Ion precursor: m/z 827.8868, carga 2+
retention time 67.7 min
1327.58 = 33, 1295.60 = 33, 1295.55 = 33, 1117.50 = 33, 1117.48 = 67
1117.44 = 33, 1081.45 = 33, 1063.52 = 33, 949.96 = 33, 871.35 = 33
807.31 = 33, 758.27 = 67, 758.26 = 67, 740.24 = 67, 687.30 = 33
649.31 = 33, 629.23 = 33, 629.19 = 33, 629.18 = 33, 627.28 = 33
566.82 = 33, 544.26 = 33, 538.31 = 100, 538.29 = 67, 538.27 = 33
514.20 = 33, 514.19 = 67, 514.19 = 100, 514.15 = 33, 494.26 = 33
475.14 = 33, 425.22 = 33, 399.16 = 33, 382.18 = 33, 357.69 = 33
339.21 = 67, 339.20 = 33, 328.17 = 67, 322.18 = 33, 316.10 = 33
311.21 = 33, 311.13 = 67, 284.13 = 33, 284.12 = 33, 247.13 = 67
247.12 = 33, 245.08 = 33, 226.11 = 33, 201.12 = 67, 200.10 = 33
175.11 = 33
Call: AQQPLPADDDDELLD
Estimated confidence: fair, 70%
Other possibilities: none found
Precursor neutral mass: 1653.759 Da
Peak labels: 200.10 -> b(2) | 247.13 -> y(2) | 284.12 -> int. PAD | 311.13 -> b(3)-NH3 | 328.17 -> b(3) | 339.21 -> int. QPL | 425.22 -> b(4) | 494.26 -> int. PLPAD | 538.31 -> b(5) | 1117.44 -> y(10) | 1295.55 -> b(12) | 1327.58 -> y(12)

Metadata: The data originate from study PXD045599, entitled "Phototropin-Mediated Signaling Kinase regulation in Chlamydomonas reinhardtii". Biological source: Chlamydomonas reinhardtii. The peptides come from proteins digested with trypsin. MS used: TripleTOF 5600.